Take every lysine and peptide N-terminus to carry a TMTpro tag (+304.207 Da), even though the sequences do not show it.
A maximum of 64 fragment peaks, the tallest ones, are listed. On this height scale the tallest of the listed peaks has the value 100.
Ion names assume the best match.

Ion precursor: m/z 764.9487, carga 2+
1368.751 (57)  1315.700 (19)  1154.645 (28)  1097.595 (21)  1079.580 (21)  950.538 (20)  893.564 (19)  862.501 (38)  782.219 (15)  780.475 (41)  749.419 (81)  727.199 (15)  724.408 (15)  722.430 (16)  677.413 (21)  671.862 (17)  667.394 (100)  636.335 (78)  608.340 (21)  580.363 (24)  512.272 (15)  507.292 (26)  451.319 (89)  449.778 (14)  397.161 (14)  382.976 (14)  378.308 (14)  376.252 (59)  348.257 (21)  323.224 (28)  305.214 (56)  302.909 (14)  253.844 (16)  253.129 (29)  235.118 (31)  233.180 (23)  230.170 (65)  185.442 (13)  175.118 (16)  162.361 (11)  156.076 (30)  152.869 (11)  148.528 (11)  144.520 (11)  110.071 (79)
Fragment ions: 305.21 cleaved tag | 348.26 a1 | 376.25 b1 | 451.32 y1 | 507.29 b2 | 580.36 y2 | 608.34 a3 | 636.34 b3 | 667.39 y3 | 749.42 b4 | 780.48 y4 | 862.50 b5 | 893.56 y5
Best candidate: AMEIISEK (very strong, 99%)
Chemical formula: C55[13C]14H119N11[15N]4O20S
Calculated monoisotopic mass: 1527.8828 Da
Matched intensity: 47%
Bonds covered: 7 of 7
Protein: Nebulin (Neb, A0A571BF58)
Location: 1946-1953
Protein's organism: Mus musculus
Neutral mass: 1527.883 Da
Residues the ladder does not order: none

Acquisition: The analysed material came from Mus musculus. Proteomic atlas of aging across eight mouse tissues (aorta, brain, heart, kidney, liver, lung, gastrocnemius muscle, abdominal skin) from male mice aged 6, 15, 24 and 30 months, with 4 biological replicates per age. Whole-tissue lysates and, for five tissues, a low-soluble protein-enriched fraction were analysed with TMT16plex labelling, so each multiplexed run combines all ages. The sample: strain: C57BL/6J; genotype: wild type; mixed in run: ages 6, 15, 24 and 30 months. Enzymatic digestion was performed using trypsin. Spectrometer: Orbitrap Fusion Lumos.